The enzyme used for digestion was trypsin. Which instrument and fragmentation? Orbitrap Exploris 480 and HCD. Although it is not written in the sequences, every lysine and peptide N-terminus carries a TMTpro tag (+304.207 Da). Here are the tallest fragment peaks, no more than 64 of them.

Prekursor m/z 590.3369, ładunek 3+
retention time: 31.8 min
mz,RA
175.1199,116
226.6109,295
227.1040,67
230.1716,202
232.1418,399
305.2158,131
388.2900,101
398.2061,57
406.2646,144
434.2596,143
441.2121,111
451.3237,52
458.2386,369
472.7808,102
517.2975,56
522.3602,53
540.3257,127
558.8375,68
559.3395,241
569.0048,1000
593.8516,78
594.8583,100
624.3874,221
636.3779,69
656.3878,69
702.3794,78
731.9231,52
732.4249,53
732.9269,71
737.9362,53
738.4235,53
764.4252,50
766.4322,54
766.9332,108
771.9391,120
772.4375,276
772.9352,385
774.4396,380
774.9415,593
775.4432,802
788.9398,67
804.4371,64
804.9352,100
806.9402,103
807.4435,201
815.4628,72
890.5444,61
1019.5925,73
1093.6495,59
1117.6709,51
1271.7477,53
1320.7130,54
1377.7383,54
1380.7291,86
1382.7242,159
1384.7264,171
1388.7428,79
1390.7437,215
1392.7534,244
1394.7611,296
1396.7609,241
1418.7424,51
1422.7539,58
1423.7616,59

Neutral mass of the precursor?
1767.989 Da, from (m/z − 1.00728) × 3.

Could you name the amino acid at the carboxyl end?
Arginine, written R.

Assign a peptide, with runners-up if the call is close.
EM(+15.99)ANLKPEGR (99%)

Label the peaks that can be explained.
y1 (175.1199); y2 (232.1418); whole tag (305.2158); a1 (406.2646); b1 (434.2596); y4-NH3 (441.2121); y4 (458.2386); b2-CH4SO (517.2975); y7(2+) (559.3395); precursor-CH4SO(3+) (569.0048); y8(2+) (594.8583); b6(2+) (656.3878); b4-CH4SO (702.3794); b9-H2O(2+) (788.9398); b5-CH4SO (815.4628); y5 (890.5444); y7 (1117.6709); y9-CH4SO (1271.7477)

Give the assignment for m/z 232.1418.
At m/z 232.1418: y2, corresponding to the last 2 residues (GR), charge 1+.

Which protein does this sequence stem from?
Rab3 GTPase-activating protein catalytic subunit (Rab3gap1, Q80UJ7), residues 610 to 619.

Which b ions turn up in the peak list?
b1 and b6.

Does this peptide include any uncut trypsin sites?
The peptide contains none.